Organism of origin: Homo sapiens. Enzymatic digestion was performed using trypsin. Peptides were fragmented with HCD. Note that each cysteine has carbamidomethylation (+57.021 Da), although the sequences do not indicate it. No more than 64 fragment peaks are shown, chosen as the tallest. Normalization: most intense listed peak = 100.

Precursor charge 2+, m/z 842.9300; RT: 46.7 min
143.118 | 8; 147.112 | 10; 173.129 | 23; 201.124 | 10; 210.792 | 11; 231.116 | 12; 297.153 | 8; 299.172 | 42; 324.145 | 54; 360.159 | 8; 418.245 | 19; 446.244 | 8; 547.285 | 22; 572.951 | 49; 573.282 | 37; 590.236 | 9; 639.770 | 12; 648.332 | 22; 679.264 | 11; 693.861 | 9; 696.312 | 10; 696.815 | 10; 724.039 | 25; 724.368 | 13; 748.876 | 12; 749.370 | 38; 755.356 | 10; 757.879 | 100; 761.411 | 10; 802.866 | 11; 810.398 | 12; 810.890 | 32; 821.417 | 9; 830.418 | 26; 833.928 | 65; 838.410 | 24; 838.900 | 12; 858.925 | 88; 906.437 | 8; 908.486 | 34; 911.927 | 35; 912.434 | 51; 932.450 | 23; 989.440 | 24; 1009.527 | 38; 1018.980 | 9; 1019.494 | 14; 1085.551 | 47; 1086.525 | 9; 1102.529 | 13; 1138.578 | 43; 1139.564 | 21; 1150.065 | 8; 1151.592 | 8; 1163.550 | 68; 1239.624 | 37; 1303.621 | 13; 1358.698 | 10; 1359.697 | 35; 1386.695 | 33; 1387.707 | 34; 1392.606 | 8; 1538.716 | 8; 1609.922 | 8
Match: AVQFTETFLTERDK
Conf.: 99%
Close rivals: n/a
PTMs: none | Monoisotopic mass: 1683.8468 Da | Precursor mass error: -0.8 ppm | Explained intensity: 39% | Bonds covered: 11 of 13 | Source protein: Short transient receptor potential channel 4-associated protein (TRPC4AP, Q8TEL6) | Residues: 54-67 | Species: Homo sapiens | Measured neutral mass: 1683.845 Da
Annotation: 143.118 a2; 147.112 y1; 299.172 b3; 418.245 y3; 446.244 b4; 547.285 b5; 648.332 y5; 693.861 y11++; 748.876 y12-H2O++; 749.370 y12-NH3++; 757.879 y12++; 761.411 y6; 833.928 precursor-H2O++; 906.437 b8-H2O; 908.486 y7; 1009.527 y8; 1138.578 b10; 1239.624 y10; 1386.695 y11; 1387.707 y11 M+1